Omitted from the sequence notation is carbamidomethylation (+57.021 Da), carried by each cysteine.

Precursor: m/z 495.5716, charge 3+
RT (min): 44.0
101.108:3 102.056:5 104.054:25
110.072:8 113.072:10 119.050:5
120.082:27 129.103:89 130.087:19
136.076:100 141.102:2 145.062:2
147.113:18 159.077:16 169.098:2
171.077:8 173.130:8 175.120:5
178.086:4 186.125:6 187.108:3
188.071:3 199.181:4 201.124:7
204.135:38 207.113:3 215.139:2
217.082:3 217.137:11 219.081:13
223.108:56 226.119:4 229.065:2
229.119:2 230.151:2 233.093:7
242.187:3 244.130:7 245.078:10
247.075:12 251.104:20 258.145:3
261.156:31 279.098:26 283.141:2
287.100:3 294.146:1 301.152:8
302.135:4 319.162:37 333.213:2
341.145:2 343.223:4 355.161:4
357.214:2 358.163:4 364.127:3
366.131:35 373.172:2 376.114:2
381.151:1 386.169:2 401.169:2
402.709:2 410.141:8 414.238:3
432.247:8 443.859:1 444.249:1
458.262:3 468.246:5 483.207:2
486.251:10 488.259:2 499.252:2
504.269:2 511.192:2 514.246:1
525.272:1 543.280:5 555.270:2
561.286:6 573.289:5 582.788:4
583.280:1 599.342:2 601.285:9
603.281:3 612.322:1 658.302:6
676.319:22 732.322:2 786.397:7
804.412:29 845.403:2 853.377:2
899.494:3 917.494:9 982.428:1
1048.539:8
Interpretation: ASYDMIKDELN[+0.9840]GK
Reliability: 0.99
Modifications: deamidation on N11
Elemental formula: C63H101N15O24S
Precursor error: +4.4 ppm
Explained intensity: 58%
Backbone bonds with an ion: 10 of 12
Precursor neutral mass: 1483.693 Da
Explained peaks: 101.108 -> immonium K, 102.056 -> immonium E, 104.054 -> immonium M, 129.103 -> y1-H2O, 130.087 -> y1-NH3, 136.076 -> immonium Y, 147.113 -> y1, 159.077 -> b2, 186.125 -> y2-H2O, 187.108 -> y2-NH3, 204.135 -> y2, 294.146 -> a3, 301.152 -> y3-H2O, 302.135 -> y3-NH3, 319.162 -> y3, 355.161 -> internal KDE-H2O, 357.214 -> internal IKD, 358.163 -> internal DEL, 366.131 -> internal SYD, 373.172 -> internal KDE, 402.709 -> y7^2, 410.141 -> internal YDM, 414.238 -> y4-H2O, 432.247 -> y4, 488.259 -> internal DMIK, 543.280 -> y5-H2O, 561.286 -> y5, 658.302 -> y6-H2O, 676.319 -> y6, 786.397 -> y7-H2O, 804.412 -> y7, 899.494 -> y8-H2O, 917.494 -> y8, 1048.539 -> y9

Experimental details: The sample: material: cell pellet. Proteins were subjected to digestion with trypsin. The mass spectrometer was Q Exactive.